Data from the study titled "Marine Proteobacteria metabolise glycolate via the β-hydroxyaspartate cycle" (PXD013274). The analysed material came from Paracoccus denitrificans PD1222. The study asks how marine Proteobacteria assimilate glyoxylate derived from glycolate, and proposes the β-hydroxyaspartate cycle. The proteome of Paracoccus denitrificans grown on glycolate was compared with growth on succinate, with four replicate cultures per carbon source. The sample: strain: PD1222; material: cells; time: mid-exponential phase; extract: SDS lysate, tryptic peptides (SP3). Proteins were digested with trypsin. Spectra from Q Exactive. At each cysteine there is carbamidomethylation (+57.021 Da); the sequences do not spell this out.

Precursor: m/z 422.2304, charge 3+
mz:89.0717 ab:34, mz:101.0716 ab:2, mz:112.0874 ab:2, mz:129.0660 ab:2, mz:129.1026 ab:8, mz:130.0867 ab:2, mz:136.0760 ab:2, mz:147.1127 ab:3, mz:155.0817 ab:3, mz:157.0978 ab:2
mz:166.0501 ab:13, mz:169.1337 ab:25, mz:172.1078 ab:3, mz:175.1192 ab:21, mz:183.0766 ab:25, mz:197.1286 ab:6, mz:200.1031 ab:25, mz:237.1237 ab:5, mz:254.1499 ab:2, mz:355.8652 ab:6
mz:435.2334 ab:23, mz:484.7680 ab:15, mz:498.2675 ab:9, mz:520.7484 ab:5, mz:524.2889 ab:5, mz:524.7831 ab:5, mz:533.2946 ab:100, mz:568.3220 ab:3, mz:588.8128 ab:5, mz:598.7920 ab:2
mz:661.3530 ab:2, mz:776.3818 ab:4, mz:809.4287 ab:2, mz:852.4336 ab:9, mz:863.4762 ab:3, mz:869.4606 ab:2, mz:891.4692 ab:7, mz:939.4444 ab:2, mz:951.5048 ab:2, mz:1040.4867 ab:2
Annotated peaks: 175.12 (y(1)), 498.27 (y(4)), 869.46 (y(8)), 435.23 (y(8)^2), 484.77 (y(9)^2), 533.29 (y(10)^2), 355.87 (y(10)^3), 200.10 (b(2)), 852.43 (y(8)-NH3), 951.50 (y(9)-NH3), 524.29 (y(10)-H2O^2), 524.78 (y(10)-NH3^2), 588.81 (y(11)-NH3^2), 183.08 (b(2)-NH3), 172.11 (a(2)), 129.10 (internal-VG-CO), 157.10 (internal-VG), 169.13 (internal-PV-CO), 197.13 (internal-PV), 254.15 (internal-PVG), 568.32 (internal-PVGSAR), 101.07 (immonium Q), 112.09 (immonium R-NH3)
Top candidate: AQPVGSARPPER
Estimated confidence: high, 90%
Next best: none
Modifications: none; Elemental formula: C53H89N19O17; Precursor mass error: +0.8 ppm; Backbone bonds with an ion: 5 of 11; From protein: Translation initiation factor 2 (Pden_1931, A1B3D0); Protein positions: 691-702; Taxon: Paracoccus denitrificans; Precursor neutral mass: 1263.669 Da; Order not shown by the fragments: A1-Q2, G5-R8, P9-E11
Probably mixed in: AGVTYDKDAAEK, charge 3, m/z 423.21; its peaks: 129.07 (b(2)), 147.11 (y(1)), 661.35 (y(6)), 776.38 (y(7)), 939.44 (y(8)), 1040.49 (y(9))